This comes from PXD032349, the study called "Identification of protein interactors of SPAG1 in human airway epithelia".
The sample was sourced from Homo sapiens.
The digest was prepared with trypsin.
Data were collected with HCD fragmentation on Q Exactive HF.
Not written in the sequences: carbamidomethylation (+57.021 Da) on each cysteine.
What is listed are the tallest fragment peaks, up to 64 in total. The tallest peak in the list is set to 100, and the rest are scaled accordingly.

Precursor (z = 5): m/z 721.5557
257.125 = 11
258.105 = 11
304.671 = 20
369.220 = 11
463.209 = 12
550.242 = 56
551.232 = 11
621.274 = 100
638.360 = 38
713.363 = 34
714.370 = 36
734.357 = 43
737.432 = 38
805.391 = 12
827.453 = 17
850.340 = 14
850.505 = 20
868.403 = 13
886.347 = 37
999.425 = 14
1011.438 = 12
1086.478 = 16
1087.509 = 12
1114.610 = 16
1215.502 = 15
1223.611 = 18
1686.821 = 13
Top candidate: KNNPAIVIIGNNGQIHYDHQNDGASQALASCQR (90%)
Elemental formula: C150H239N51O51S; Error: +0.7 ppm; Intensity explained: 51%; Bond coverage: 8 of 32; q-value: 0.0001; Taxon: Homo sapiens; Neutral mass: 3602.742 Da
Ions assigned:
- 621.274: y5
- 550.242: y4
- 734.357: y6
- 638.360: b6
- 737.432: b7
- 850.505: b8
- 463.209: y3
- 805.391: y7
- 369.220: b7 2+